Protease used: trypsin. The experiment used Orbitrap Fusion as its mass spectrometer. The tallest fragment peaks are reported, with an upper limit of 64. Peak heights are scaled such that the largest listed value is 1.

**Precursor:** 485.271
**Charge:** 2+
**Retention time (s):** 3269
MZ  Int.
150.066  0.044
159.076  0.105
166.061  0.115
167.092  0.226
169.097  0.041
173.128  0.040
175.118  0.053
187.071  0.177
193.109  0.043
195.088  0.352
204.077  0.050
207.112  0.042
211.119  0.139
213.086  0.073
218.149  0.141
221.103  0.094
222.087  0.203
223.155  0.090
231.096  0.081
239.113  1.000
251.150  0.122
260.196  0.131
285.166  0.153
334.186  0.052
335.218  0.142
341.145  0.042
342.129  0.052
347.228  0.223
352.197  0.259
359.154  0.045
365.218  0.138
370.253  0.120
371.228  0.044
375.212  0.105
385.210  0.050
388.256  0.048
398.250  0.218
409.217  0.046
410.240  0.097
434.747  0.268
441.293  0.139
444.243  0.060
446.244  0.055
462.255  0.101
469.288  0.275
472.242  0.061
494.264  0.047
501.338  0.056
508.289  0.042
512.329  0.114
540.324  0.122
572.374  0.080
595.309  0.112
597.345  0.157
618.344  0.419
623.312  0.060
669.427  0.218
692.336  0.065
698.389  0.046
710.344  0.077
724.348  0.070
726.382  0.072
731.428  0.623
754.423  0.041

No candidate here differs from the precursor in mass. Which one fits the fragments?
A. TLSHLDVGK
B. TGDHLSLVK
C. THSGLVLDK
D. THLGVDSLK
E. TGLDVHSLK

D

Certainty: high
Peaks accounted for: a2 211.119, b2-H2O 221.103, int. HL-CO 223.155, b2 239.113, int. HL 251.150, y2 260.196, b3-H2O 334.186, y3 347.228, b3 352.197, int. GVDS 359.154, int. LGVD 385.210, b4 409.217, y8(2+) 434.747, y4-H2O 444.243, y4 462.255, b5 508.289, y6 618.344, b6 623.312, b7-H2O 692.336, b7 710.344, y7 731.428
Probable second peptide in the scan: ADNPAIQIK (2+), giving b2 187.071, y3 388.256, y4 501.338, y5 572.374, y6 669.427